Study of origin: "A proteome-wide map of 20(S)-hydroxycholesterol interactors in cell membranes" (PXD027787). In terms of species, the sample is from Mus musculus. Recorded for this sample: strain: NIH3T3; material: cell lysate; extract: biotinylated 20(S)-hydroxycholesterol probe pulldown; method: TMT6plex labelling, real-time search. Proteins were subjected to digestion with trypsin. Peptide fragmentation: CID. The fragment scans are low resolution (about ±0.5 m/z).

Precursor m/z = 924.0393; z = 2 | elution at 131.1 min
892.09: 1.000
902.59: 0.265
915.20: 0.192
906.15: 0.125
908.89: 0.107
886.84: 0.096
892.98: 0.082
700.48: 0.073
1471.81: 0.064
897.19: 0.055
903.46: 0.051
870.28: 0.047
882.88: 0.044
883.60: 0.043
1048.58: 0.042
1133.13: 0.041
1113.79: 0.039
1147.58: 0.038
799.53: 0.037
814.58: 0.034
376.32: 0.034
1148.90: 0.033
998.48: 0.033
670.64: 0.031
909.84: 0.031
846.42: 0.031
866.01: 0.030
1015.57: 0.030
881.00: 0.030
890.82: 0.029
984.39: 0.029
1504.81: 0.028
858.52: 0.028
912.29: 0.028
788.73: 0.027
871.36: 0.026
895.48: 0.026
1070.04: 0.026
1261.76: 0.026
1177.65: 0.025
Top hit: [+229.1629]-ILTLESM[+15.9949]NPQVK[+229.1629] (99%)
Modifications: a TMT 6/10/11-plex tag on the N-terminus, oxidation on M7 and a TMT 6/10/11-plex tag on K12 | Elemental formula: C76[13C]8H145N17[15N]2O24S | Theoretical neutral mass: 1846.0640 Da | Matched intensity: 20% | Bond coverage: 6 of 11 | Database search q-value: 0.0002 | Source protein: Alanine aminotransferase 2 (Gpt2, Q8BGT5) | Residues the ladder does not order: L2-L4, S6-M7, P9-V11
Assignments:
y1 376.32
y4 700.48
b5 799.53
y5 814.58
a6 858.52
p-H2O++ 915.20
b7-H2O 1015.57
y7 1048.58
b8 1147.58
y8 1177.65
b11 1471.81
y11 1504.81